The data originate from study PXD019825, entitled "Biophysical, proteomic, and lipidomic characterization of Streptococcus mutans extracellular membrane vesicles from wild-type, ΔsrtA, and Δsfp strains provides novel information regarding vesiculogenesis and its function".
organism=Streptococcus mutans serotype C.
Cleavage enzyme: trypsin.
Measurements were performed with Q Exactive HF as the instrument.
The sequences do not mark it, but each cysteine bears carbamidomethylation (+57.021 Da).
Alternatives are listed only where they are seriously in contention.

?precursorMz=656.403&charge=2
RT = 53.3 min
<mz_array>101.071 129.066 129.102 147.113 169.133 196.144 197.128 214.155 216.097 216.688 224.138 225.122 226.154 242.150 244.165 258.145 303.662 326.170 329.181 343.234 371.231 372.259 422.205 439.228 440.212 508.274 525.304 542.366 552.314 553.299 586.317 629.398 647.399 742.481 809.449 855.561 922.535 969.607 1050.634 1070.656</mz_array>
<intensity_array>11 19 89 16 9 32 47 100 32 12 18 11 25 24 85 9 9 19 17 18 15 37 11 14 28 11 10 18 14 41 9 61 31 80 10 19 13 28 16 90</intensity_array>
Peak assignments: 147.113: y1 +K | 244.165: y2 +P | 372.259: y3 +K | 542.366: y5 +GI | 629.398: y6 +S | 742.481: y7 +L | 855.561: y8 +I | 969.607: y9 +N | 1070.656: y10 +T | 242.150: b2 +QI | 129.102: y1-18 | 226.154: y2-18 | 224.138: b2-18 | 225.122: b2-17 | 326.170: b3-17 | 439.228: b4-18 | 440.212: b4-17 | 552.314: b5-18 | 553.299: b5-17 | 809.449: b8-18 | 922.535: b9-18 | 1050.634: b10-18 | 101.071: a1 | 214.155: a2 | 647.399: precursor-18^2 | 216.097: internal TN | 258.145: internal LSG | 329.181: internal ITN | 371.231: internal ILSG
Candidate: QITNILSGIKPK (confidence 99%)
Modifications: none; Matched intensity: 84%